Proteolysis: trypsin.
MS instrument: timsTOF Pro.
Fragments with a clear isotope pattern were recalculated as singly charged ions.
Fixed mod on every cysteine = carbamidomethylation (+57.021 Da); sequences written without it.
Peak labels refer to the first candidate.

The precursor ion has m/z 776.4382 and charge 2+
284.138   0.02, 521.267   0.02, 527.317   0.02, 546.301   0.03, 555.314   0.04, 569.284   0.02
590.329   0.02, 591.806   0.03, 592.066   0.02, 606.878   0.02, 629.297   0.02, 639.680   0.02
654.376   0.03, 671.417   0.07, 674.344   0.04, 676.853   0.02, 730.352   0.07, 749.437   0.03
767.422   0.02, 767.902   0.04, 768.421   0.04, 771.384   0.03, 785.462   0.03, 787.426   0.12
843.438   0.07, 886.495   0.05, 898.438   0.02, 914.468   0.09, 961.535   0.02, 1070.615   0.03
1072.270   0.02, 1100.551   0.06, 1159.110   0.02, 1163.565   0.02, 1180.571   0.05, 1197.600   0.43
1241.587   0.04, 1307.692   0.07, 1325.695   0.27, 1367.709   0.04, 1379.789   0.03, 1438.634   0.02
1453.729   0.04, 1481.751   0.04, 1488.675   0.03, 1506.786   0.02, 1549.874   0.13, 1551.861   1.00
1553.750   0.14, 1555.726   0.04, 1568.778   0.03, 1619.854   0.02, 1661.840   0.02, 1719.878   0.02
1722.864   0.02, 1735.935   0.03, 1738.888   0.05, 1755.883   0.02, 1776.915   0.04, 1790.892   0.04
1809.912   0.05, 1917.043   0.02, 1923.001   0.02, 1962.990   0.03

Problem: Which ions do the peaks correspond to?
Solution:
629.297	y5
730.352	y6
843.438	y7
914.468	y8
1100.551	y9
1197.600	y10
1325.695	y11
1180.571	y10-NH3
1307.692	y11-H2O
767.422	p-H2O(2+)
1551.861	p

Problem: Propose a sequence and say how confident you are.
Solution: LLKPWALTFSYGR 99%

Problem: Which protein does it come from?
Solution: Fructose-bisphosphate aldolase A (Aldoa, P05064), residues 292 to 304 (shared; other genes: 2).

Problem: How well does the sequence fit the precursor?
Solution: Computed m/z 776.4377, giving +0.6 ppm error.

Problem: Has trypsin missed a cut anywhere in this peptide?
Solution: It has none.